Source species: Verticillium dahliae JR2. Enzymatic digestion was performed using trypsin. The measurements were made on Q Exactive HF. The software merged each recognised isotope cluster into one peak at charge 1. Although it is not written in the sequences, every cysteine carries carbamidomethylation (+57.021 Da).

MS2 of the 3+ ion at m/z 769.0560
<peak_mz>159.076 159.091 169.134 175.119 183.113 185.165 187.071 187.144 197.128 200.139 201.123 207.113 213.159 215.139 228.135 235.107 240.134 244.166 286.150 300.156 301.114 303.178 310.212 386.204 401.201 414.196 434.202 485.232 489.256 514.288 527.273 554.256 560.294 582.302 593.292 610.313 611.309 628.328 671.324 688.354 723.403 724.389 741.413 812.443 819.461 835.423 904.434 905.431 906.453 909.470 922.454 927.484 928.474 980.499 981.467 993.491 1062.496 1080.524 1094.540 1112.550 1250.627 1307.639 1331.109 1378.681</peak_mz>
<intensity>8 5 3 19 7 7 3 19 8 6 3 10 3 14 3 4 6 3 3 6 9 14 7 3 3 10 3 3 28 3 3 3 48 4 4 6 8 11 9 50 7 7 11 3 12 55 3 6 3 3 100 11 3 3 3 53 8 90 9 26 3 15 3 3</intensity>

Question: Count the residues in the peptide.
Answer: 22 residues in total.

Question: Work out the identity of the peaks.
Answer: 922.45 -> y7+ | 1080.52 -> y9+ | 835.42 -> y6+ | 993.49 -> y8+ | 688.35 -> y5+ | 560.29 -> y4+ | 489.26 -> y3+ | 1112.55 -> b12+ | 187.14 -> a2+ | 175.12 -> y1+ | 1307.64 -> y12+ | 215.14 -> b2+ | 303.18 -> y2+ | 741.41 -> b7+ | 628.33 -> b6+ | 927.48 -> b9+ | 414.20 -> LGEN internal | 207.11 -> SF-CO internal | 671.32 -> y5-NH3+ | 1094.54 -> b12-H2O+ | 301.11 -> GEN internal | 611.31 -> b6-NH3+ | 197.13 -> b2-H2O+ | 159.08 -> SA internal | 183.11 -> LS-H2O internal | 724.39 -> b7-NH3+ | 723.40 -> b7-H2O+ | 310.21 -> b3-H2O+ | 200.14 -> NI-CO internal | 610.31 -> b6-H2O+ | 300.16 -> LGE internal | 905.43 -> y7-NH3+ | 159.09 -> Imm-W | 235.11 -> SF internal | 286.15 -> y2-NH3+ | 812.44 -> b8+ | 980.50 -> b10-H2O+ | 904.43 -> y7-H2O+ | 1378.68 -> y13+ | 201.12 -> LS internal | 401.20 -> TLGE internal | 1250.63 -> y11+ | 187.07 -> GE internal | 228.14 -> NI internal | 434.20 -> ASFQ internal | 514.29 -> b5+ | 909.47 -> b9-H2O+

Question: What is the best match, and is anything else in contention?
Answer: LTLGENIADAGGLSASFQAWQR, 99%

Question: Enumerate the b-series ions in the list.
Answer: b2, b5, b6, b7, b8, b9 and b12.

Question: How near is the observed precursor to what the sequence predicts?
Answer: With a calculated m/z of 769.0572, the error comes to -1.6 ppm.

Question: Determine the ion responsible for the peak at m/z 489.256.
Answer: The signal at m/z 489.256 is annotated y3+: the last 3 residues (WQR), charge 1+.